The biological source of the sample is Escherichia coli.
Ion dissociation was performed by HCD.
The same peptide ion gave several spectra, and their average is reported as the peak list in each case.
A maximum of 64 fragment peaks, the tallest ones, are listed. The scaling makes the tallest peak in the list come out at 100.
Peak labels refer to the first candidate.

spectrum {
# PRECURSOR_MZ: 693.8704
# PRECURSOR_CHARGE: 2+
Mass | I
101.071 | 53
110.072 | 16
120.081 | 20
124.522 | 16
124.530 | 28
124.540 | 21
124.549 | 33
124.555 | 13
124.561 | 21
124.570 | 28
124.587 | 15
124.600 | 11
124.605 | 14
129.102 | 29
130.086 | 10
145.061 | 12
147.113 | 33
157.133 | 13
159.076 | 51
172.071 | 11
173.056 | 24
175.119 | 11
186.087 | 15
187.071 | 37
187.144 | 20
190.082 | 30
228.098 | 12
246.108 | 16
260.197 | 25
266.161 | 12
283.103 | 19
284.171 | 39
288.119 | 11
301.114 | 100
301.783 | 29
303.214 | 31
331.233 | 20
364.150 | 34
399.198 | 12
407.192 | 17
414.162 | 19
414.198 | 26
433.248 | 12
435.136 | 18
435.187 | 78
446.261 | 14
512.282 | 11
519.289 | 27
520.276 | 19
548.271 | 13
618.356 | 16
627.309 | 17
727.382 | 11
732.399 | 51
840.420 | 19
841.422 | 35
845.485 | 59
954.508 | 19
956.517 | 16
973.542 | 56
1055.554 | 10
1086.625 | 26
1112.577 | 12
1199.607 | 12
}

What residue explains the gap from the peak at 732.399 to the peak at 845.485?
Measured gap 113.086 versus residue mass 113.084: a match to leucine or isoleucine (L/I).

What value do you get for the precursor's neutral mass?
1385.726 Da, from (m/z − 1.00728) × 2.

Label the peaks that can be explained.
| m/z | ion |
|---|---|
| 147.113 | y1 +K |
| 303.214 | y2 +R |
| 519.289 | y4 +TD |
| 618.356 | y5 +V |
| 732.399 | y6 +N |
| 845.485 | y7 +L |
| 973.542 | y8 +Q |
| 1086.625 | y9 +L |
| 173.056 | b2 +DG |
| 301.114 | b3 +Q |
| 414.198 | b4 +L |
| 129.102 | y1-18 |
| 130.086 | y1-17 |
| 956.517 | y8-17 |
| 283.103 | b3-18 |
| 145.061 | a2 |
| 101.071 | imm. Q |

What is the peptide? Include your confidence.
DGQLQLNVTDRK
Match confidence: 0.99
Alternative assignments: none

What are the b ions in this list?
b2, b3 and b4.

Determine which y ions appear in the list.
y1, y2, y4, y5, y6, y7, y8 and y9.